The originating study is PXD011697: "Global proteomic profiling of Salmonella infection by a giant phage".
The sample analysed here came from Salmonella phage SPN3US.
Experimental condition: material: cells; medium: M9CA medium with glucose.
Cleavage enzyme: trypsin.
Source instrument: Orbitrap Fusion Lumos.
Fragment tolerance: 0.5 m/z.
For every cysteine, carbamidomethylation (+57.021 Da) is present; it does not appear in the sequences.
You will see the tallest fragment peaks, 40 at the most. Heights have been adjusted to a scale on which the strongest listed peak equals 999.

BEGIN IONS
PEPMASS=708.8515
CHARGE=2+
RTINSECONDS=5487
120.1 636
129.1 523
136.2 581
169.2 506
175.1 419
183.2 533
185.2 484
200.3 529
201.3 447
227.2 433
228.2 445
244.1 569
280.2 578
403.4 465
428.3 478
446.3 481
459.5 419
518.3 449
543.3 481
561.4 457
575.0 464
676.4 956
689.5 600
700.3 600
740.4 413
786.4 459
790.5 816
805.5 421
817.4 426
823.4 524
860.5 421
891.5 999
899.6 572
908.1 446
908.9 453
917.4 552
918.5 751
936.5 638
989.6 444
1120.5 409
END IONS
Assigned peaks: 676.4 y6 | 936.5 y8 | 700.3 prec-H2O^2 | 280.2 b3-NH3 | 899.6 b9 | 183.2 b2-NH3 | 200.3 b2 | 403.4 y7^2 | 518.3 y4 | 805.5 y7 | 175.1 y1 | 1120.5 y10
First choice: AQPPSMESAMVLR (prob. 0.99)
Monoisotopic mass: 1415.6901 Da
Precursor mass error: -1.2 ppm
Explained intensity: 31%
Backbone bonds with an ion: 7 of 12
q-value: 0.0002
Residues whose order the peaks leave open: A1-Q2, P4-S5, S8-A9, M10-L12